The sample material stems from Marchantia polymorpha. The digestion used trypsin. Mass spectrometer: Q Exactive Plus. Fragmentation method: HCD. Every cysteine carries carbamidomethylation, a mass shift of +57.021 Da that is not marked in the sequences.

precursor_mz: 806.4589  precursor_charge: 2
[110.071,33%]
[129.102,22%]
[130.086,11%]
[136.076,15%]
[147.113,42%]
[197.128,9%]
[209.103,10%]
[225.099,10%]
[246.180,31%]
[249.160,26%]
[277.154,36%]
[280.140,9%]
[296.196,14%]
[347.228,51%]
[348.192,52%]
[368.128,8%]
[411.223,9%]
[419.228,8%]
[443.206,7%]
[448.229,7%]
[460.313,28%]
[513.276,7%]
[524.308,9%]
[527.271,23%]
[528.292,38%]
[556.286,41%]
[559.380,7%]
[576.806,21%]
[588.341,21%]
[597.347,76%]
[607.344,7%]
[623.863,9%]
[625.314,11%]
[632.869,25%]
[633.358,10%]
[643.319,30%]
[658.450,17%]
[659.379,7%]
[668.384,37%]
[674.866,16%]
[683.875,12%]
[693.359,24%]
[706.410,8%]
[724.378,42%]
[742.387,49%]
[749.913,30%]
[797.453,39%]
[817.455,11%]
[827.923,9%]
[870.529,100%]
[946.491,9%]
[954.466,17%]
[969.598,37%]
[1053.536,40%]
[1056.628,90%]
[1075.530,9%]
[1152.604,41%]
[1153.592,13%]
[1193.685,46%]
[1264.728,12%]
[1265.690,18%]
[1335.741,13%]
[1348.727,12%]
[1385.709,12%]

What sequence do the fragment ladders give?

The precursor, m/z 806.4589 with charge state 2+, has neutral mass 1610.903 Da.

y ladder from the C-terminus, baseline water + proton = 19.018:
y1 147.113: +128.095 = K
y2 246.180: +99.067 = V
y3 347.228: +101.048 = T
y4 460.313: +113.085 = L/I
y5 559.380: +99.067 = V
y6 658.450: +99.070 = V
y8 870.529: +212.079 = perhaps D + P (order unknown)
y9 969.598: +99.069 = V
y10 1056.628: +87.030 = S
y11 1193.685: +137.057 = H
y12 1264.728: +71.043 = A
Interval from the last y ion to the full peptide (MH+): 347.18 = an open gap

Start at 1.007 (a proton) and follow the b series from the N-terminus:
b2 277.154: +276.147 = perhaps L/I + Y (order unknown)
b3 348.192: +71.038 = A
b4 419.228: +71.036 = A
b5 556.286: +137.058 = H
b6 643.319: +87.033 = S
b7 742.387: +99.068 = V
b9 954.466: +212.079 = perhaps D + P (order unknown)
b10 1053.536: +99.070 = V
b11 1152.604: +99.068 = V
b12 1265.690: +113.086 = L/I
Gap between the last b ion and the whole peptide (MH+, less water): 328.21 = an open gap

The steps fix {276.147}AAHSV{212.079}VVLTVK, where a mass stands for residues that they leave open. Leu and Ile weigh the same, so both are written L.

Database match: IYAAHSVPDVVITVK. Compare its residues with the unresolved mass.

IY weighs 276.147, for the gap of 276.147.
PD weighs 212.080, for the gap of 212.079.
Calculated mass 1610.903 Da; observed 1610.903 Da.

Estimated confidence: almost certain
Peak labels: 110.071 (imm(H)), 129.102 (y1-H2O), 130.086 (y1-NH3), 136.076 (imm(Y)), 147.113 (y1), 197.128 (internal VP), 209.103 (internal AH), 225.099 (internal HS), 246.180 (y2), 249.160 (a2), 277.154 (b2), 280.140 (internal AAH), 347.228 (y3), 348.192 (b3), 411.223 (internal VPDV), 419.228 (b4), 443.206 (internal YAAH), 460.313 (y4), 524.308 (internal PDVVI), 527.271 (b10^2+), 528.292 (a5), 556.286 (b5), 559.380 (y5), 576.806 (b11^2+), 588.341 (y11-H2O^2+), 597.347 (y11^2+), 623.863 (y12-H2O^2+), 625.314 (b6-H2O), 632.869 (y12^2+), 643.319 (b6), 658.450 (y6), 659.379 (y13-H2O^2+), 668.384 (y13^2+), 674.866 (b13-H2O^2+), 683.875 (b13^2+), 724.378 (b7-H2O), 742.387 (b7), 749.913 (y14^2+), 797.453 (prec-H2O^2+), 870.529 (y8), 954.466 (b9), 969.598 (y9), 1053.536 (b10), 1056.628 (y10), 1152.604 (b11), 1193.685 (y11), 1264.728 (y12), 1265.690 (b12), 1348.727 (b13-H2O)